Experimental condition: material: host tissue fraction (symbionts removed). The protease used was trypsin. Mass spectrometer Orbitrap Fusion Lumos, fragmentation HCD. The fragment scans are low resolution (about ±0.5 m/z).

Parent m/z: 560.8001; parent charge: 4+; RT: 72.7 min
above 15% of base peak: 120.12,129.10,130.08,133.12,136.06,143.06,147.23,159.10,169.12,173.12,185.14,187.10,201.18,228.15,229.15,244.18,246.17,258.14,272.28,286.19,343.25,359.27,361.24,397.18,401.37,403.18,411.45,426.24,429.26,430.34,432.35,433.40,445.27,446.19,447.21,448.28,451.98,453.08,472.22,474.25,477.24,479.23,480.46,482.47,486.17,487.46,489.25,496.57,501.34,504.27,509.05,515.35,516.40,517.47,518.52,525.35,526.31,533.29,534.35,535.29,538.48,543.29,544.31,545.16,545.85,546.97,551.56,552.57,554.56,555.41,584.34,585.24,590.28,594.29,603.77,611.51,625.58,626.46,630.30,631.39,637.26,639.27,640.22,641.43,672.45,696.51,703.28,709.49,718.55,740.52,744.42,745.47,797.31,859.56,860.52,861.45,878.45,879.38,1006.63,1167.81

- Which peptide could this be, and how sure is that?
  1) DGFISKDDLAATFDSLGKLVK, 0.99

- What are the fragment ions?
  Imm-F = 120.12 | y1-H2O = 129.10 | y1 = 147.23 | b2 = 173.12 | y2 = 246.17 | y3 = 359.27 | y4 = 487.46 | y10(2+) = 554.56 | y11(2+) = 590.28 | y12(2+) = 625.58 | b6-NH3 = 631.39 | y7 = 744.42 | y8 = 859.56 | b8 = 878.45 | b8 isotope = 879.38 | y9 = 1006.63

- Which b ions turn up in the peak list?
  b2 and b8.

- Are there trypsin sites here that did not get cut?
  2 skipped, after K6 and K18.